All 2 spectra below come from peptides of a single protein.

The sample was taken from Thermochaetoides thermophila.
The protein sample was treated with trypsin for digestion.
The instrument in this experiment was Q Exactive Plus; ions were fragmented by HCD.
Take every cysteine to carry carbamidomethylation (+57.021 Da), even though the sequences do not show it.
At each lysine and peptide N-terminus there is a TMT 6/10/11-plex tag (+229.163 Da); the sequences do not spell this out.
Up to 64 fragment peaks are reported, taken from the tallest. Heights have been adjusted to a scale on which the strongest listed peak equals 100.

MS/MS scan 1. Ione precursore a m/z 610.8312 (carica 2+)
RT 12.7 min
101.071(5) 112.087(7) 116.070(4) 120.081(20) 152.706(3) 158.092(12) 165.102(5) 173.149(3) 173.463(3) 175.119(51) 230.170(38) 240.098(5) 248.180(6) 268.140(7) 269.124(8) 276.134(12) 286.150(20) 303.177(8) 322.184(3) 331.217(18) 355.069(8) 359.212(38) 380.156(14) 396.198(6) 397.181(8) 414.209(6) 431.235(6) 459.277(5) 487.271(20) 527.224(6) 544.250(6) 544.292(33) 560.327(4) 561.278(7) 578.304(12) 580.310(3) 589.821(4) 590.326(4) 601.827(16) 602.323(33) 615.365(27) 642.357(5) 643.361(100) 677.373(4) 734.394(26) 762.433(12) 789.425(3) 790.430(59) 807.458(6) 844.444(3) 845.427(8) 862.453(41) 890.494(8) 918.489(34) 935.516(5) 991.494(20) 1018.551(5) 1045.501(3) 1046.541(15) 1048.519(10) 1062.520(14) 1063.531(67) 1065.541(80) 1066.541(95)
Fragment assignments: 175.119 -> y1+, 303.177 -> y2+, 431.235 -> y3+, 578.304 -> y4+, 677.373 -> y5+, 734.394 -> y6+, 862.453 -> y7+, 359.212 -> b1+, 487.271 -> b2+, 544.292 -> b3+, 643.361 -> b4+, 790.430 -> b5+, 918.489 -> b6+, 1046.541 -> b7+, 158.092 -> y1-NH3+, 286.150 -> y2-NH3+, 414.209 -> y3-NH3+, 561.278 -> y4-NH3+, 845.427 -> y7-NH3+, 331.217 -> a1+, 459.277 -> a2+, 615.365 -> a4+, 762.433 -> a5+, 890.494 -> a6+, 1018.551 -> a7+, 601.827 -> prec-H2O++, 602.323 -> prec-NH3++, 276.134 -> FQ internal, 101.071 -> imm(Q), 112.087 -> imm(R-NH3), 120.081 -> imm(F), 230.170 -> cleaved tag
Match: EQGVFQQR
Reliability: almost certain, 99%

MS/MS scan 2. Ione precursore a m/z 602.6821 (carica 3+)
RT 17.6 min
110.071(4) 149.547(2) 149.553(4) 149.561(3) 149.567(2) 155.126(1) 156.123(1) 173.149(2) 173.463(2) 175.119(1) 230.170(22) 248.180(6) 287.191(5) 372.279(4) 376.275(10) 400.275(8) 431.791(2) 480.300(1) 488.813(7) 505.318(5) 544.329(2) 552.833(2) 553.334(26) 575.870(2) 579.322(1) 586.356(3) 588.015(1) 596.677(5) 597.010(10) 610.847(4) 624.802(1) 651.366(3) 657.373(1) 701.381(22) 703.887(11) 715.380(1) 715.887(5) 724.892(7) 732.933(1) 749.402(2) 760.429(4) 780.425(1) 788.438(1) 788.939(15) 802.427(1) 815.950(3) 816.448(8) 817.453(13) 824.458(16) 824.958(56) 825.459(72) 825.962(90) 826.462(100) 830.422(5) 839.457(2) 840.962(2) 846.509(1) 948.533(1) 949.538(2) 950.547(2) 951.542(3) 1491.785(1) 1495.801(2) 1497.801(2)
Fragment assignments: 376.275 -> y1+, 505.318 -> y2+, 431.791 -> y3++, 488.813 -> y4++, 553.334 -> y5++, 610.847 -> y6++, 703.887 -> y7++, 760.429 -> y8++, 287.191 -> b1+, 400.275 -> b2+, 586.356 -> b3+, 701.381 -> b4+, 830.422 -> b5+, 651.366 -> b7++, 715.887 -> b8++, 480.300 -> y4-NH3++, 544.329 -> y5-H2O++, 372.279 -> a2+, 802.427 -> a5+, 596.677 -> prec-H2O+++, 597.010 -> prec-NH3+++, 230.170 -> cleaved tag
Match: GIWDENKEK
Reliability: almost certain, 99%

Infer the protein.
2-oxoisovalerate dehydrogenase subunit alpha (CTHT_0043530, G0S8V2, Chaetomium thermophilum).

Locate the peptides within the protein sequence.
EQGVFQQR (165-172), GIWDENKEK (384-392).

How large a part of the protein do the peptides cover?
The peptides cover 17 of the 508 residues, i.e. 3%.